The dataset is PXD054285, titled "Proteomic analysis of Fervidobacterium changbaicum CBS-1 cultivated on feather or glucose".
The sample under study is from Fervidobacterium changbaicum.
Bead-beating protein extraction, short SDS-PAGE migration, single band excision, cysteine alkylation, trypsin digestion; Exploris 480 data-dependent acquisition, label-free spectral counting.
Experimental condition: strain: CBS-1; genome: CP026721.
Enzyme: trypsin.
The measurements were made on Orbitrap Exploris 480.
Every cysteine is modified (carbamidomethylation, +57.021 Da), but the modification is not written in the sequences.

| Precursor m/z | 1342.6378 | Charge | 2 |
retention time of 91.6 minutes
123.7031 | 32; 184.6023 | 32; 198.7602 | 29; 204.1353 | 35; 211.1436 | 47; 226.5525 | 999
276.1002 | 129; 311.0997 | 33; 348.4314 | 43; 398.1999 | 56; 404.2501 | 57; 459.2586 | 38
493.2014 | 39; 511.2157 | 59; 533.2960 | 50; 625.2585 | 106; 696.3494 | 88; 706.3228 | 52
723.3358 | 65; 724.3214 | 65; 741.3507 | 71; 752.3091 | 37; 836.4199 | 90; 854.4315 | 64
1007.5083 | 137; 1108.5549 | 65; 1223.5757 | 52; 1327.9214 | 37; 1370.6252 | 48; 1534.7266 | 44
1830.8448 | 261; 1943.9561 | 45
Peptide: QTGGPSGGVIPAEYFDTPVDYESLGK - probable
PTMs: none
Elemental formula: C120H178N28O42
Calculated monoisotopic mass: 2683.2653 Da
Share of listed intensity explained: 47%
Source protein: NADH-quinone oxidoreductase subunit NuoF (CBS1_03035, A0ABX5QRD5)
Taxon: Fervidobacterium changbaicum
Measured neutral mass: 2683.261 Da
Residues the ladder does not order: Q1-V9, P11-Y14, P18-D20, S23-L24, G25-K26
Peak assignments:
ion	m/z
y2+	204.14
IP internal	211.14
y4+	404.25
b6-NH3+	511.22
y5+	533.30
b8-NH3+	625.26
y6+	696.35
b9-H2O+	723.34
b9-NH3+	724.32
b9+	741.35
b10-H2O+	836.42
b10+	854.43
y9+	1007.51
y10+	1108.55
y11+	1223.58
y12+	1370.63
y16+	1830.84
y17+	1943.96